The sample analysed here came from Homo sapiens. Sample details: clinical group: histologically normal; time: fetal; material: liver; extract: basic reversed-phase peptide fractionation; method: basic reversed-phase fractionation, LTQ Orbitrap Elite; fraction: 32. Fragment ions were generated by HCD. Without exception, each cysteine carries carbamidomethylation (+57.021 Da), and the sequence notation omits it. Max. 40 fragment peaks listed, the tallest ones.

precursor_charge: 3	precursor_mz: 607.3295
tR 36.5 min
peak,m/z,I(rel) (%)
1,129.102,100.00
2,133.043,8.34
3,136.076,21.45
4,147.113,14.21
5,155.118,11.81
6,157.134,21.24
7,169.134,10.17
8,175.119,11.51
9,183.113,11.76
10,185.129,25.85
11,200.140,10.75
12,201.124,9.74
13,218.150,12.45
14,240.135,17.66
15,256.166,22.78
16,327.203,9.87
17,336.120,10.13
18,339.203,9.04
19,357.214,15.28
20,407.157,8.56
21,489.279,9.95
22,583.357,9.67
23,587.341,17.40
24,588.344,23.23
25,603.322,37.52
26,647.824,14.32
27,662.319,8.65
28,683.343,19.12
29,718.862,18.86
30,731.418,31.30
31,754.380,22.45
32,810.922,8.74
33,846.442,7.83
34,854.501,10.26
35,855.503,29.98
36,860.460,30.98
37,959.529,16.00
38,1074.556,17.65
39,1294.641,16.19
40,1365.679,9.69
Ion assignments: 489.279 [y4]; 603.322 [y5]; 731.418 [y6]; 860.460 [y7]; 959.529 [y8]; 1074.556 [y9]; 1294.641 [y11]; 647.824 [y11^2]; 1365.679 [y12]; 683.343 [y12^2]; 718.862 [y13^2]; 754.380 [y14^2]; 810.922 [y15^2]; 846.442 [y16^2]; 200.140 [b2]; 583.357 [b7]; 183.113 [b2-NH3]; 157.134 [internal AL-CO]; 185.129 [internal AL]; 256.166 [internal ALA]; 327.203 [internal ALAA]; 336.120 [internal GYD]; 339.203 [internal VEK-H2O]; 357.214 [internal VEK]; 407.157 [internal AGYD]; 136.076 [immonium Y]
Best candidate: KALAAAGYDVEKNNSRI
Estimated confidence: near certain
Not ruled out: n/a
Modified residues: none | Molecular formula: C78H130N24O26 | Calculated monoisotopic mass: 1818.9588 Da | Mass error: +4.3 ppm | Observed mass: 1818.967 Da | Stretches of unproven order: N14-I17